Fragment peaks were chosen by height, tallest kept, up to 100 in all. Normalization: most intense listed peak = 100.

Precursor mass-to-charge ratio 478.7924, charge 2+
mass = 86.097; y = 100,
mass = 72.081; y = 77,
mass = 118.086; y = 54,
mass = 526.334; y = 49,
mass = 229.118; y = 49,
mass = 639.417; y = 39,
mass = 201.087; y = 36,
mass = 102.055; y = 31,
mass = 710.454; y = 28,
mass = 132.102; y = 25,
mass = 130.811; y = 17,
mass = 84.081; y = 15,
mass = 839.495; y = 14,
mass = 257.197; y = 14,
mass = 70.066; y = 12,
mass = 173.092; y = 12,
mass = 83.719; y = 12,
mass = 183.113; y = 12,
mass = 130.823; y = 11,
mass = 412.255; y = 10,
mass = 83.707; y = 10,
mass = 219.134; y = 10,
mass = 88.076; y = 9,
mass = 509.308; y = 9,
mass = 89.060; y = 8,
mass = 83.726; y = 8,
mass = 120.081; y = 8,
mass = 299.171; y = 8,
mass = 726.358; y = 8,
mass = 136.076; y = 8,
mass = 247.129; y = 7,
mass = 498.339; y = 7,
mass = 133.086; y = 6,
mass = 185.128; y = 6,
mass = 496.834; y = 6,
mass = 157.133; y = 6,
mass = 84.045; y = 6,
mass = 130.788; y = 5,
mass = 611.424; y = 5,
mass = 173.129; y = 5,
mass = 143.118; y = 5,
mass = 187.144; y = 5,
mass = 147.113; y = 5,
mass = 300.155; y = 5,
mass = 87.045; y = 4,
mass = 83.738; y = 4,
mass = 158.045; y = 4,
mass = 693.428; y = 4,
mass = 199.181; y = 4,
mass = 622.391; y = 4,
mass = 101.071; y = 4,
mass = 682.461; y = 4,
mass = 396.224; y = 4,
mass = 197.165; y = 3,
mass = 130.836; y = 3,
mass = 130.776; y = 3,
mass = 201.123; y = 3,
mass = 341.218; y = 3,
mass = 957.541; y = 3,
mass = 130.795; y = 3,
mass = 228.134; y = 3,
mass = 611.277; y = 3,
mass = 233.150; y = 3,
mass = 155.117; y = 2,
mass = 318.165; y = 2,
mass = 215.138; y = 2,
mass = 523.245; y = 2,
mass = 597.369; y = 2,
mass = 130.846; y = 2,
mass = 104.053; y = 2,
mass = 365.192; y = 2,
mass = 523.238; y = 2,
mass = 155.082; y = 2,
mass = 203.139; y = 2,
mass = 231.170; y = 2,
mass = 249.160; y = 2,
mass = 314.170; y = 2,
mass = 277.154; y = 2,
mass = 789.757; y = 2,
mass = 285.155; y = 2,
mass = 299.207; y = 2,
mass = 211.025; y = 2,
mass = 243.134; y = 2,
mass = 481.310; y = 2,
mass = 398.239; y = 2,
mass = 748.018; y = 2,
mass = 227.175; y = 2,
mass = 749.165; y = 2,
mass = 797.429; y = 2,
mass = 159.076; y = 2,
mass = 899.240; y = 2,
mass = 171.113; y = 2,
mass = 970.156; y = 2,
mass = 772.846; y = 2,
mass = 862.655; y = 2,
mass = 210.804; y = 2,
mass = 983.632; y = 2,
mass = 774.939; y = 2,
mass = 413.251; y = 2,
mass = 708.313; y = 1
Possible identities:
1. KVANIIAEV, 90%
PTMs: none
Formula: C43H77N11O13
Monoisotopic mass: 955.5702 Da
Precursor error: +0.0 ppm
Backbone bonds with an ion: 6 of 8
Observed mass: 955.570 Da
Stretches of unproven order: K1-A3
Annotation: imm(V) (72.081); imm(E-18) (84.045); imm(K-17) (84.081); imm(L/I) (86.097); imm(E) (102.055); y1 (118.086); int. VA-28 (143.118); int. IA-28 (157.133); int. VA (171.113); int. AE-28 (173.092); int. IA (185.128); int. II-28 (199.181); int. AE (201.087); int. II (227.175); int. NI (228.134); y2-18 (229.118); y2 (247.129); int. VAN (285.155); int. ANI (299.171); b3 (299.207); y3-18 (300.155); int. IAE (314.170); y3 (318.165); int. NII (341.218); b4-17 (396.224); int. VANI (398.239); int. ANII (412.255); b4 (413.251); a5 (498.339); b5-17 (509.308); b5 (526.334); a6 (611.424); b6-17 (622.391); b6 (639.417); a7 (682.461); b7-17 (693.428); b7 (710.454); b8 (839.495)

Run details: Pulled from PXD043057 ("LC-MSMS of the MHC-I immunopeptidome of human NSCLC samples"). Organism(s): Homo sapiens. The sample: material: lung tumor tissue; clinical group: non-small cell lung carcinoma; extract: MHC class I immunoprecipitation (W6/32), eluted peptides. There was no protease digestion in this experiment. Instrument: orbitrap.